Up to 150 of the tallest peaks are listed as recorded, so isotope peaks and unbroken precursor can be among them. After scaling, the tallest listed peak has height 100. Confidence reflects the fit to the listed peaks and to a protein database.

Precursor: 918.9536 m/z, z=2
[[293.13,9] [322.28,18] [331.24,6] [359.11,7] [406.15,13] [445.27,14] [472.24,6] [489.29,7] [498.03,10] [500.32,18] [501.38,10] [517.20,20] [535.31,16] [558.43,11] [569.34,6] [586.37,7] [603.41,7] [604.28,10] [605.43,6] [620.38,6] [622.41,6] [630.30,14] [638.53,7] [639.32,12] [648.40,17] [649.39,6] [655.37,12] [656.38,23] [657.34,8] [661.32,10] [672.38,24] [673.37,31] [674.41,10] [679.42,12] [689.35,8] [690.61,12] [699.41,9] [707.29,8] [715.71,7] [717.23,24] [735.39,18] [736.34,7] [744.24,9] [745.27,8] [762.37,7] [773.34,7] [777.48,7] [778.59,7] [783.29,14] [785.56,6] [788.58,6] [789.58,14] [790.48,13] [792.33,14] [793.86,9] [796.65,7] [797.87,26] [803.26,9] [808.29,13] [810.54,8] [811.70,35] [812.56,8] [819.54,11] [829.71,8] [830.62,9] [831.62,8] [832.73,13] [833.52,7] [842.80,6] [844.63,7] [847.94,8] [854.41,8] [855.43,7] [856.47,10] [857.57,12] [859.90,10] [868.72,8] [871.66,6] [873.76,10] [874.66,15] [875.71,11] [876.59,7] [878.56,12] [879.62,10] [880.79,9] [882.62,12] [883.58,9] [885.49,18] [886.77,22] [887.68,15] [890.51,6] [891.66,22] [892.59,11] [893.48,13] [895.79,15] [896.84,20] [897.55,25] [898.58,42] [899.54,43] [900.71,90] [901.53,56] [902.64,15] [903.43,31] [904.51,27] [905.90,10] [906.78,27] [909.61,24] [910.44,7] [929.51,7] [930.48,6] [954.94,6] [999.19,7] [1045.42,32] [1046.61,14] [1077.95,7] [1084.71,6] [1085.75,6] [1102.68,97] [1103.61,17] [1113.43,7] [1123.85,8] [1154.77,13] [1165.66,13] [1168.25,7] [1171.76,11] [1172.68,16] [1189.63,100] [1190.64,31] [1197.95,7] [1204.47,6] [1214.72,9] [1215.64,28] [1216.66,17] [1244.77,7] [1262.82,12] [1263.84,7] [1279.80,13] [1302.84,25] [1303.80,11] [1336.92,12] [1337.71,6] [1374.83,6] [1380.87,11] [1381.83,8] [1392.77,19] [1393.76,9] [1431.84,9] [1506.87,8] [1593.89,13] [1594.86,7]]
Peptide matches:
  EIYELSGEPFNINSPK: 99%
Modifications: none
Chemical formula: C83H125N19O28
Monoisotopic mass: 1835.8941 Da
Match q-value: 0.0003
Order taken from the database: E1-Y3, E8-P9, P15-K16
Peaks accounted for: 331.24: y3, 445.27: y4, 558.43: y5, 672.38: y6, 819.54: y7, 1045.42: y9, 1102.68: y10, 1189.63: y11, 1302.84: y12, 1431.84: y13, 406.15: b3, 535.31: b4, 648.40: b5, 735.39: b6, 792.33: b7, 1165.66: b10, 1279.80: b11, 1392.77: b12, 1506.87: b13, 1593.89: b14, 655.37: y6-NH3, 899.54: y8-NH3, 1084.71: y10-H2O, 517.20: b4-H2O, 630.30: b5-H2O, 717.23: b6-H2O, 903.43: b8-H2O, 1374.83: b12-H2O, 620.38: a5, 649.39: b5 isotope, 736.34: b6 isotope, 1046.61: y9 isotope, 1103.61: y10 isotope, 1190.64: y11 isotope, 1303.80: y12 isotope, 1393.76: b12 isotope

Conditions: The sample comes from Clostridioides difficile 630. Sample conditions: strain: 630Δerm; material: cells; extract: cytosolic protein fraction; medium: brain heart infusion (BHI) complex medium; time: late exponential phase; internal standard: 15N-labelled cells grown on 15N-CDCM. Proteolysis was carried out with trypsin. Acquired on LTQ Orbitrap Velos with CID. Fragment m/z values are accurate only to about 0.5.